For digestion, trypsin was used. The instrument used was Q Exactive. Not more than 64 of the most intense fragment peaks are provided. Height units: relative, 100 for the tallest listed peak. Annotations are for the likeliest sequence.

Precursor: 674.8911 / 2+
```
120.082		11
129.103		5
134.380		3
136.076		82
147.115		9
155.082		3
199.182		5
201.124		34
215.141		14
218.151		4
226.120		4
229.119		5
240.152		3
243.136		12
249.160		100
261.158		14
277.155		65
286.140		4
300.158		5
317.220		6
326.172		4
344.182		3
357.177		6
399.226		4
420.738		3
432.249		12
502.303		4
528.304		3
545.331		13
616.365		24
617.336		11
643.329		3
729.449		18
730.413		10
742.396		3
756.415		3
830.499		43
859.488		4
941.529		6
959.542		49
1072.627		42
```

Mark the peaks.
129.10	y_1-H2O
136.08	imm(Y)
147.12	y_1
201.12	y_2-NH3
215.14	internal TL
218.15	y_2
229.12	internal LD
243.14	internal IE
249.16	a_2
277.16	b_2
286.14	internal DVA
300.16	internal ALD
317.22	y_3
326.17	internal IET-H2O
344.18	internal IET
399.23	internal ALDV
432.25	y_4
528.30	y_5-NH3
545.33	y_5
616.37	y_6
729.45	y_7
830.50	y_8
941.53	y_9-H2O
959.54	y_9
1072.63	y_10

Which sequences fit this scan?
YLIETLALDVAK
Estimated confidence: 99%

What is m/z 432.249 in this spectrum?
The peak at m/z 432.249 is the ion y_4, which here means the last 4 residues (DVAK), charge 1+.

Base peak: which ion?
m/z 249.160 is a_2: the first 2 residues (YL), charge 1+, minus CO.

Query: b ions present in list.
b2.